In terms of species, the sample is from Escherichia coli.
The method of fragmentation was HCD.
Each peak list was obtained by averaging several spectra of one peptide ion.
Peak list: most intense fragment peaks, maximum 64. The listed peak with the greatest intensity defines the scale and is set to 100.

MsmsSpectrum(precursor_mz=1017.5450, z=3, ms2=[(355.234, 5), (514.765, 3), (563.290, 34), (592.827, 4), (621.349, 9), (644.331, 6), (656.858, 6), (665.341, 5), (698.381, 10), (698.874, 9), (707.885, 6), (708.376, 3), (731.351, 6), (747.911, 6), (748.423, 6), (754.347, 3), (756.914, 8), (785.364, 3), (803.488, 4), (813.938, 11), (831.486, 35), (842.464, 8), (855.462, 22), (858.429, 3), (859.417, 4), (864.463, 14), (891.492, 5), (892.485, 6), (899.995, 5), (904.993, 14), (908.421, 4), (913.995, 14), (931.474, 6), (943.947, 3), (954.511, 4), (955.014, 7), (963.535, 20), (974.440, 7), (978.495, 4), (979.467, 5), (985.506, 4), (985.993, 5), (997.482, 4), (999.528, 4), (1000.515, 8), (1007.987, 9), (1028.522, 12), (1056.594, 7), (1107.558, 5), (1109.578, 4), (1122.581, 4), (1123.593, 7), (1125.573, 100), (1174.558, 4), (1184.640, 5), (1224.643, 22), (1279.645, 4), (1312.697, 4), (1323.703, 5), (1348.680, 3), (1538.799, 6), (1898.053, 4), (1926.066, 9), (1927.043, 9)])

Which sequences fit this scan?
LVHRDPLPGAQQTVNTVVPPSLSAHC[+57.0215]L[+15.9949]K
Confidence: 99%

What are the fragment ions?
[(644.331, "y5"), (731.351, "y6"), (931.474, "y8"), (1028.522, "y9"), (514.765, "y9 2+"), (1125.573, "y10"), (563.290, "y10 2+"), (1224.643, "y11"), (1323.703, "y12"), (1538.799, "y14"), (621.349, "b5"), (831.486, "b7"), (1056.594, "b10"), (1184.640, "b11"), (592.827, "b11 2+"), (1312.697, "b12"), (656.858, "b12 2+"), (756.914, "b14 2+"), (813.938, "b15 2+"), (864.463, "b16 2+"), (913.995, "b17 2+"), (1926.066, "b18"), (963.535, "b18 2+"), (1107.558, "y10-H2O"), (698.381, "b13-H2O 2+"), (698.874, "b13-NH3 2+"), (747.911, "b14-H2O 2+"), (855.462, "b16-H2O 2+"), (904.993, "b17-H2O 2+"), (954.511, "b18-H2O 2+"), (955.014, "b18-NH3 2+"), (803.488, "a7"), (1898.053, "a18"), (748.423, "b14-H2O 2+ 13C"), (1927.043, "b18 13C")]